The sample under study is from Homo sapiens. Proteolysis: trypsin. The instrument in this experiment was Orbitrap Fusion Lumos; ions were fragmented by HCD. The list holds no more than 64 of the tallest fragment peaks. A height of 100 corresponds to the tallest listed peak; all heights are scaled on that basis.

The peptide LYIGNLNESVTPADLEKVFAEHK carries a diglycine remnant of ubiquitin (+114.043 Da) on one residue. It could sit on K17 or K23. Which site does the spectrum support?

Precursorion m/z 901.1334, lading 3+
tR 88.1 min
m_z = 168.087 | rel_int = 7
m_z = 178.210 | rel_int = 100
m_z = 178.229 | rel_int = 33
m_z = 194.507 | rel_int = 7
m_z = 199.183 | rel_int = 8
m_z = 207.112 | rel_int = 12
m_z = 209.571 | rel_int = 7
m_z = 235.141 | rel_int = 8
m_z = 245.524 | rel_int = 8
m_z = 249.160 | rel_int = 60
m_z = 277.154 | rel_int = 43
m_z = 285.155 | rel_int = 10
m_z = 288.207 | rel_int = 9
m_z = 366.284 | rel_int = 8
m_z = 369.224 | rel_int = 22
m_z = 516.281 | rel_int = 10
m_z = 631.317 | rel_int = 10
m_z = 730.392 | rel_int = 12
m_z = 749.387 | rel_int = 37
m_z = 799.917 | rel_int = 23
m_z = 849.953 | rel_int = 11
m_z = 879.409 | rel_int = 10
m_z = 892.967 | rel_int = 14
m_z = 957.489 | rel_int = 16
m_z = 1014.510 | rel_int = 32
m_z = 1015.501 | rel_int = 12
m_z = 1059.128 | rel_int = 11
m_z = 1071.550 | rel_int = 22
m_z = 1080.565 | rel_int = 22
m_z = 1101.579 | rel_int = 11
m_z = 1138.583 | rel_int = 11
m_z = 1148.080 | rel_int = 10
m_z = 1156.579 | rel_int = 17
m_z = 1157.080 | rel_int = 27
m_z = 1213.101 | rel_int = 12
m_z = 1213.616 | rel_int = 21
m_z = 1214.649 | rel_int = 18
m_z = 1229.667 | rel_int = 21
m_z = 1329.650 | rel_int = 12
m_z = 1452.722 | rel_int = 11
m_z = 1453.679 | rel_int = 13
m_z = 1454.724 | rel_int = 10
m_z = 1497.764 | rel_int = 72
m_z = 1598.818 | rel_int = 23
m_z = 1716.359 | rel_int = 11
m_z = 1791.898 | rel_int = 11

Compatible with y3++ at 207.112, y5 at 631.317 and y6 at 730.392: K17. Not compatible: K23. The peptide is LYIGNLNESVTPADLEK[+114.0429]VFAEHK, with the modification on K17.

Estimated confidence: near certain, 98%
Peak labels: {"y12": 1497.76, "a2": 249.16, "b2": 277.15, "y12++": 749.39, "y17++": 1014.51, "y20++ isotope": 1157.08, "y13": 1598.82, "y13++": 799.92, "y9": 1214.65, "y20++": 1156.58, "y16++": 957.49, "y15++": 892.97, "y21++": 1213.10, "y6": 730.39, "y3++": 207.11, "y8": 1101.58, "y5": 631.32, "y20-NH3++": 1148.08, "IGN internal": 285.16}